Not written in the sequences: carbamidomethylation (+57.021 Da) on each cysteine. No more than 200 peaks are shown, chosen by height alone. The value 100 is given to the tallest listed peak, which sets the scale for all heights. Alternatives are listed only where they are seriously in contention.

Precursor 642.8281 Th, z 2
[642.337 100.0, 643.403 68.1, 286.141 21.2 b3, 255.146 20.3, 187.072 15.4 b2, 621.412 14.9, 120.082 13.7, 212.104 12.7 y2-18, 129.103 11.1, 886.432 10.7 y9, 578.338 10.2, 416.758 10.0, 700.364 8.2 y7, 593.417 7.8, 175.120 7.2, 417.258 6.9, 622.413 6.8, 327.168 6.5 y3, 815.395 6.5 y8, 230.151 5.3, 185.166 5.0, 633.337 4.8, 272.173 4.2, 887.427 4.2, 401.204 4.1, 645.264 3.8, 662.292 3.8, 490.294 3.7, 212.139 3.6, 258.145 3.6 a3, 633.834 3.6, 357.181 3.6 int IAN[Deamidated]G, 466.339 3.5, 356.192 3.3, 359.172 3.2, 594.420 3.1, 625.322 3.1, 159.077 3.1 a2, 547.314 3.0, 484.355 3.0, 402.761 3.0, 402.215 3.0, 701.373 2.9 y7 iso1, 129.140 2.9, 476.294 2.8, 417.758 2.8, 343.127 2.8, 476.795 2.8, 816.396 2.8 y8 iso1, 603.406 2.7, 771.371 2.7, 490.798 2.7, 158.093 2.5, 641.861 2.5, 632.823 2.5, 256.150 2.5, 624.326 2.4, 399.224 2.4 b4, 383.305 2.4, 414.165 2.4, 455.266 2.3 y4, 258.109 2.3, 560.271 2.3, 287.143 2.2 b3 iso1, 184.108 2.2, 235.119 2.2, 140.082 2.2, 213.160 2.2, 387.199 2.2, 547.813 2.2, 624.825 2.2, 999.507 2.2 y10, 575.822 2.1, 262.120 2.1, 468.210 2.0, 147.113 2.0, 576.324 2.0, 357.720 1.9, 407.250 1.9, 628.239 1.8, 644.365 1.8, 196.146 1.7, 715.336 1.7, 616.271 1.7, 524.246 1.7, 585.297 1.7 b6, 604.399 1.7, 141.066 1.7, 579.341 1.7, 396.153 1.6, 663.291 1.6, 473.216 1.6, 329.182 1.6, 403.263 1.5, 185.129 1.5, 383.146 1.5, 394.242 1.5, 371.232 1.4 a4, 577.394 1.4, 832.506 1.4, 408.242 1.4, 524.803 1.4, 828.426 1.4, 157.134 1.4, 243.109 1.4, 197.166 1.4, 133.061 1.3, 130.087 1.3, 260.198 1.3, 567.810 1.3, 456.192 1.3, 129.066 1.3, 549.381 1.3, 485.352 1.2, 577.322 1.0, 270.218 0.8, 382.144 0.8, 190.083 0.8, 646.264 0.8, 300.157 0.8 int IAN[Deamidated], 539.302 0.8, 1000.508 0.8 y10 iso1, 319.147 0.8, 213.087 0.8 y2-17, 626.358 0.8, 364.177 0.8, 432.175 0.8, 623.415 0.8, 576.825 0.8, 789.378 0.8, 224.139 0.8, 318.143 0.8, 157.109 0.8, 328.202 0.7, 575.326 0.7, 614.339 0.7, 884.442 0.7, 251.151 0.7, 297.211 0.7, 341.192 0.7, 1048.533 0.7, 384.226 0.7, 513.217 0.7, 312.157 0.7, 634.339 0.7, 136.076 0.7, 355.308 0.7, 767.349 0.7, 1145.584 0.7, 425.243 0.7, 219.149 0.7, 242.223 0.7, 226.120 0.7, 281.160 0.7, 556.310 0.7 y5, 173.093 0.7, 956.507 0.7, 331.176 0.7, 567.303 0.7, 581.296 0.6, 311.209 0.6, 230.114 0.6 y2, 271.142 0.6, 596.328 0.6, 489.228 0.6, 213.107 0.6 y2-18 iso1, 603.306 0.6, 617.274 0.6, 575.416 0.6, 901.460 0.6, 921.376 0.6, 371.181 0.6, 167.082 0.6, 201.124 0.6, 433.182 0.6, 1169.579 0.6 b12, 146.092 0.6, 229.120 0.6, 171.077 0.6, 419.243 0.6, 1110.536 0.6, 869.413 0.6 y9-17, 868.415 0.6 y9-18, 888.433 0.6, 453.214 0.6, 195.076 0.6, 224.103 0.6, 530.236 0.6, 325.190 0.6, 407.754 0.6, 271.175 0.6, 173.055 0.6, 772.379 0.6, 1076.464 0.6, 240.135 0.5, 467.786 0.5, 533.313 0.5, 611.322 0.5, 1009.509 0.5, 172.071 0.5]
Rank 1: GEVIAN[Deamidated]GSTKPNP
How sure: 99%
Formula: C54H89N15O21
Calculated mass: 1283.6357 Da
Precursor mass error: +4.6 ppm
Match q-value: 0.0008

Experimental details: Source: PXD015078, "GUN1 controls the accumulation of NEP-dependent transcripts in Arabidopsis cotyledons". The sample was taken from Arabidopsis thaliana. Recorded for this sample: strain: Col-0; genotype: wild type; material: seedlings (cotyledons); treatment: lincomycin; time: 6 days after sowing; extract: soluble protein fraction. Enzyme: trypsin. Mass spectrometer: Q Exactive.